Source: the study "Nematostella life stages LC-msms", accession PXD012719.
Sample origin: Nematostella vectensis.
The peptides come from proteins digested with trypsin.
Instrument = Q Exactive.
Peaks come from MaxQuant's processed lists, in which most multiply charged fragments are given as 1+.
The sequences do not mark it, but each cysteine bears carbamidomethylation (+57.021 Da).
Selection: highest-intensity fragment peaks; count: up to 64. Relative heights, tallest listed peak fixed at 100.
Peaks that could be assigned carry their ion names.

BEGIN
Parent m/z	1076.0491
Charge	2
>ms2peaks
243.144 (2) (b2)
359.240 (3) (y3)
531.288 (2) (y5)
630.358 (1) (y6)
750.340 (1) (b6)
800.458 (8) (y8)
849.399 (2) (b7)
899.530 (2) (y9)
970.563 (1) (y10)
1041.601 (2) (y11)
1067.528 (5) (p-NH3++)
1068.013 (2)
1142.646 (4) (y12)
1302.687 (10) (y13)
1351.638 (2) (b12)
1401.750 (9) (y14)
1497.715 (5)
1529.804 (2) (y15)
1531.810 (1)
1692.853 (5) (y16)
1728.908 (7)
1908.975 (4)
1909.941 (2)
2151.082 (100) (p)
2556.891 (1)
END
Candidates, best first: {"NKSEYQVCTAAVGLVGDIAR": "99%"}
Theoretical neutral mass: 2150.0790 Da
Source protein: Importin N-terminal domain-containing protein (NEMVEDRAFT_v1g182805, A7RWP4)
Residues: 660-679
Observed mass: 2150.084 Da